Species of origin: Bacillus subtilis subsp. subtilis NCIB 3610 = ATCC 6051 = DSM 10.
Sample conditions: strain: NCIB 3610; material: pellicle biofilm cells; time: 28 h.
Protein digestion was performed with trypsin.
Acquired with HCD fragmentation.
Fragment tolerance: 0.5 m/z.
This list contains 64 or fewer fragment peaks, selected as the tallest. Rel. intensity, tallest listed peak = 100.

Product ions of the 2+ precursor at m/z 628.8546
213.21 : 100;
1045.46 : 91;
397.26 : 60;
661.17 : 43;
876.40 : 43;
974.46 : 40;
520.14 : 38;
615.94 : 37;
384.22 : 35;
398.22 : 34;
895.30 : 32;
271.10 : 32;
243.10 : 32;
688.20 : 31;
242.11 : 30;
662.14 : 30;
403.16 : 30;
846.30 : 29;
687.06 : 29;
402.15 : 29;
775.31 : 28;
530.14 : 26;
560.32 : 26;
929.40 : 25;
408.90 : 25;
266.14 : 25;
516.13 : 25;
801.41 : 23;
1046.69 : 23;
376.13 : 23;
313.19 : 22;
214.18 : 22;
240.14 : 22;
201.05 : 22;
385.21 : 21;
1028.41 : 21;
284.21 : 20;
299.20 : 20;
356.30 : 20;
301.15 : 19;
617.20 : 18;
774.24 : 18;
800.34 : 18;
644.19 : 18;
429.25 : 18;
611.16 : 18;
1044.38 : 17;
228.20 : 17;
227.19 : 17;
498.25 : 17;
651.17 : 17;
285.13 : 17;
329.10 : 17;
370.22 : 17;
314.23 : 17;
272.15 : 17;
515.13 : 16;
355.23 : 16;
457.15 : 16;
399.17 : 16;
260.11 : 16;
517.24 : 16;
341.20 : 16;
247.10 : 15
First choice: VLAGAAITYHQL, probability 99%
Chemical formula: C58H93N15O16 | Calculated mass: 1255.6925 Da | Precursor error: +1.7 ppm | Matched intensity: 22% | Protein match: Putative amidohydrolase YhaA (yhaA, O07598) | Measured neutral mass: 1255.695 Da
Fragment annotation: 213.21 b2, 242.11 y2-H2O, 260.11 y2, 266.14 b3-H2O, 284.21 b3, 313.19 a4, 341.20 b4, 397.26 y3, 560.32 y4, 661.17 y5, 1044.38 y10